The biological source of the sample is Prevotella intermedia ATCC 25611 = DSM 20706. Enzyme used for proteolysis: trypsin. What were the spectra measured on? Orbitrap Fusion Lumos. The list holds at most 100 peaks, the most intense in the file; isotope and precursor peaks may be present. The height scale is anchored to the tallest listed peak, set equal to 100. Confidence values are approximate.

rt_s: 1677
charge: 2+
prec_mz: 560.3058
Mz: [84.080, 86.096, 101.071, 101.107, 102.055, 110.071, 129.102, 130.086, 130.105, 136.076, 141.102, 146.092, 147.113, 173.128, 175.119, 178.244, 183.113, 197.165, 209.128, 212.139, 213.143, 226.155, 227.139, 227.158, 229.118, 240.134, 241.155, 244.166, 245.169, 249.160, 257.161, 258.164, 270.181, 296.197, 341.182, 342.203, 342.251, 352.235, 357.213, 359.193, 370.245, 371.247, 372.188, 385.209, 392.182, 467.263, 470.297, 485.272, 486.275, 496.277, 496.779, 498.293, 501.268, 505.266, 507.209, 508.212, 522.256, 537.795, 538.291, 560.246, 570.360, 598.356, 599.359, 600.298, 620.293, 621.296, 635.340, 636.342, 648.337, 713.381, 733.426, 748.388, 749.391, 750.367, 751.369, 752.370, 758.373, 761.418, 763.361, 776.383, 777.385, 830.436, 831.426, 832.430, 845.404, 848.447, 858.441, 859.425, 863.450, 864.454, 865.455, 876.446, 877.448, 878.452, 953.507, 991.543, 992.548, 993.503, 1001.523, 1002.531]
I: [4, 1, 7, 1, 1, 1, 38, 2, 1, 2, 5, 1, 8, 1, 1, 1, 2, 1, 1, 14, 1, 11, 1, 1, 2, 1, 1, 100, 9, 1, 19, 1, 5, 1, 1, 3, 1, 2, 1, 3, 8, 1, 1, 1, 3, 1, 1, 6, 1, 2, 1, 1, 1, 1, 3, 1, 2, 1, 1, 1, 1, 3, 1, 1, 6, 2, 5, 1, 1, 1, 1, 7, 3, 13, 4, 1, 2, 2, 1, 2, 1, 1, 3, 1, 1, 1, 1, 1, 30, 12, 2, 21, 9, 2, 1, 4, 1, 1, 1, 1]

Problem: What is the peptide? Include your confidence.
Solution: [Carbamidomethyl]-AKIDLYDPK - probable

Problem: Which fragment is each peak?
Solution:
m/z 147.113: y1
m/z 244.166: y2
m/z 359.193: y3
m/z 522.256: y4
m/z 635.340: y5
m/z 750.367: y6
m/z 863.450: y7
m/z 991.543: y8
m/z 496.277: y8(2+)
m/z 257.161: b2
m/z 370.245: b3
m/z 485.272: b4
m/z 598.356: b5
m/z 761.418: b6
m/z 876.446: b7
m/z 129.102: y1-18
m/z 130.086: y1-17
m/z 226.155: y2-18
m/z 227.139: y2-17
m/z 341.182: y3-18
m/z 240.134: b2-17
m/z 352.235: b3-18
m/z 467.263: b4-18
m/z 858.441: b7-18
m/z 859.425: b7-17
m/z 101.071: a1
m/z 342.251: a3
m/z 570.360: a5
m/z 733.426: a6
m/z 848.447: a7
m/z 229.118: internal ID
m/z 342.203: internal IDL
m/z 357.213: internal KID
m/z 392.182: internal DLY
m/z 470.297: internal KIDL
m/z 505.266: internal IDLY
m/z 507.209: internal DLYD
m/z 84.080: immonium K-17
m/z 86.096: immonium L/I
m/z 101.107: immonium K
m/z 136.076: immonium Y
m/z 130.105: y1-18 isotope
m/z 227.158: y2-18 isotope
m/z 245.169: y2 isotope
m/z 258.164: b2 isotope
m/z 371.247: b3 isotope
m/z 486.275: b4 isotope
m/z 496.779: y8(2+) isotope
m/z 508.212: internal DLYD isotope
m/z 599.359: b5 isotope
m/z 636.342: y5 isotope
m/z 751.369: y6 isotope
m/z 752.370: y6 2nd isotope
m/z 864.454: y7 isotope
m/z 865.455: y7 2nd isotope
m/z 877.448: b7 isotope
m/z 878.452: b7 2nd isotope
m/z 992.548: y8 isotope

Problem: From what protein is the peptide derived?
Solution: Energy transducer TonB (CTM59_03910, A0A2M8TMU7), residues 2 to 10; number of other genes with the same peptide: 4.

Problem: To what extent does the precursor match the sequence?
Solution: From the calculated m/z, 560.3059, an error of -0.1 ppm follows.

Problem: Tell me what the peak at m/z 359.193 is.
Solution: The peak at m/z 359.193 comes from y3, that is, the last 3 residues (DPK), charge 1+.

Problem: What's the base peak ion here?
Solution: At m/z 244.166: y2, corresponding to the last 2 residues (PK), charge 1+.